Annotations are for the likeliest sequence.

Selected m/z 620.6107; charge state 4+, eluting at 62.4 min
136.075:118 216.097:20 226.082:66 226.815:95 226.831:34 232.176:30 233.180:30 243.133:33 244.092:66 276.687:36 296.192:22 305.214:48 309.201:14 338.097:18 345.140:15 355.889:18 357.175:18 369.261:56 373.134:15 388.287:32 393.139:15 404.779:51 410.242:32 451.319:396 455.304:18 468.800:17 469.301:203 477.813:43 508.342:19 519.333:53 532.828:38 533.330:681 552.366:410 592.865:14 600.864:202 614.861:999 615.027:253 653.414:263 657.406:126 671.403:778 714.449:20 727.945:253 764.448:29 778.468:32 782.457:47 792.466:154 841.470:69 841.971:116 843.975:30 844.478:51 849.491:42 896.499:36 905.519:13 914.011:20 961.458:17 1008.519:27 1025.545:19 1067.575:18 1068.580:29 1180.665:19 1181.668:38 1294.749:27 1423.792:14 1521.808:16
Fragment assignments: 136.075 = imm Y, 216.097 = internal EN-CO, 226.082 = internal EN-H2O, 243.133 = internal LE, 244.092 = internal EN, 276.687 = y2++, 305.214 = cleaved tag, 345.140 = internal NET, 357.175 = internal LEN, 369.261 = b1++, 373.134 = internal ENE, 404.779 = b2++, 451.319 = y1, 469.301 = b3++, 533.330 = b4++, 552.366 = y2, 614.861 = b5++, 653.414 = y3, 671.403 = b6++, 727.945 = b7++, 764.448 = y4-H2O, 782.457 = y4, 792.466 = b8++, 849.491 = b9++, 896.499 = y5, 914.011 = b10++, 1008.519 = y6-NH3, 1025.545 = y6
ID: (+304.21)-K(+304.21)AEQYLLENETTK(+304.21)
Assignment confidence: 99%
Lower-ranked matches: none
PTMs: a TMTpro tag on the N-terminus, a TMTpro tag on K1 and a TMTpro tag on K13; Precursor mass error: -0.6 ppm; Share of listed intensity explained: 75%; Bond coverage: 12 of 12; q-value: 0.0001; Measured neutral mass: 2478.414 Da

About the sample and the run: Cleaved with trypsin. Instrument used: Orbitrap Fusion Lumos.